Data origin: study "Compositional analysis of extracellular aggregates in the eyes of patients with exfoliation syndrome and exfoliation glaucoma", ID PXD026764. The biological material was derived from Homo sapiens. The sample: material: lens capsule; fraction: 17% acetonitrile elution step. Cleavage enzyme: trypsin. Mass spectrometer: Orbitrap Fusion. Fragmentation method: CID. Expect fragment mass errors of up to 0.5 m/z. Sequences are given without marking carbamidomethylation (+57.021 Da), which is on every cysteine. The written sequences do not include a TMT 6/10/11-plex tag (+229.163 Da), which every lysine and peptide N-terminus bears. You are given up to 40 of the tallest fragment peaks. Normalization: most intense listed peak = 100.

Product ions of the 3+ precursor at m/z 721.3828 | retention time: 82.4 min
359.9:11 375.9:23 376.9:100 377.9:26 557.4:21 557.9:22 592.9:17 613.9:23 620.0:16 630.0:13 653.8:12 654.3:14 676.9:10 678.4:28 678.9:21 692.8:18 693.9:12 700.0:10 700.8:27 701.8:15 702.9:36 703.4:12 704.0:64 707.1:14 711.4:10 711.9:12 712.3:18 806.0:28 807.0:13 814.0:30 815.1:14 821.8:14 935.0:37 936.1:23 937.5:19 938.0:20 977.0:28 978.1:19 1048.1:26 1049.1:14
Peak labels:
| m/z | ion |
|---|---|
| 557.9 | b8^2+ |
| 592.9 | y9^2+ |
| 613.9 | b9^2+ |
| 630.0 | b4 |
| 678.4 | b10^2+ |
| 806.0 | y6 |
| 807.0 | y6 M+1 |
| 814.0 | b6 |
| 815.1 | b6 M+1 |
| 935.0 | y7 |
| 936.1 | y7 M+1 |
| 938.0 | b14^2+ |
| 977.0 | b7 |
| 978.1 | b7 M+1 |
| 1048.1 | y8 |
| 1049.1 | y8 M+1 |
Candidate: EAEAAIYHLQ(+0.98)LFEELR (prob. 60%)
Neutral mass: 2161.127 Da